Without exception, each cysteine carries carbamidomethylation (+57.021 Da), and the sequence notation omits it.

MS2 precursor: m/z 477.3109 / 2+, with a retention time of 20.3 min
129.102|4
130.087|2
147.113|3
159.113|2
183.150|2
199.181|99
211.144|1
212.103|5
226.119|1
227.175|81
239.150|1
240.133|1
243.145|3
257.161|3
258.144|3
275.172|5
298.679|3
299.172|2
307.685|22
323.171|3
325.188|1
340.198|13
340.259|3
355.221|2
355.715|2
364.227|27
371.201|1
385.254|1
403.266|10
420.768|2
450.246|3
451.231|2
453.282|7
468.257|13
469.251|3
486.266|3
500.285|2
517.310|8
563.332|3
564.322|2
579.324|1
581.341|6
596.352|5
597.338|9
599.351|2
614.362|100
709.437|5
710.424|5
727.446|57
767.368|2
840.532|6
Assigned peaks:
129.102	y1-H2O
130.087	y1-NH3
147.113	y1
183.150	internal LP-CO
199.181	a2
211.144	internal LP
212.103	internal PN
227.175	b2
243.145	internal NK
257.161	y2-H2O
258.144	y2-NH3
275.172	y2
299.172	y5-NH3++
307.685	y5++
325.188	internal LPN
340.198	internal PNK
340.259	b3
355.715	y6-NH3++
364.227	y6++
371.201	internal NKQ
385.254	y3-H2O
403.266	y3
420.768	y7++
453.282	internal LPNK
468.257	internal PNKQ
500.285	y4-NH3
517.310	y4
597.338	y5-NH3
614.362	y5
710.424	y6-NH3
727.446	y6
840.532	y7
Matches:
- LILPNKQK, probability 99%
Modified residues: none | Formula: C44H80N12O11 | Mass error: +0.3 ppm | Explained intensity: 91% | Observed mass: 952.607 Da | Residues the ladder does not order: none

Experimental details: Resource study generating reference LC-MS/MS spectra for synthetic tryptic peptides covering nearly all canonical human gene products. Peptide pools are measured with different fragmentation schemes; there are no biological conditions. Conditions of this sample: run type: standard. Tandem mass spectra were obtained by HCD. These are synthetic peptides, not a digest.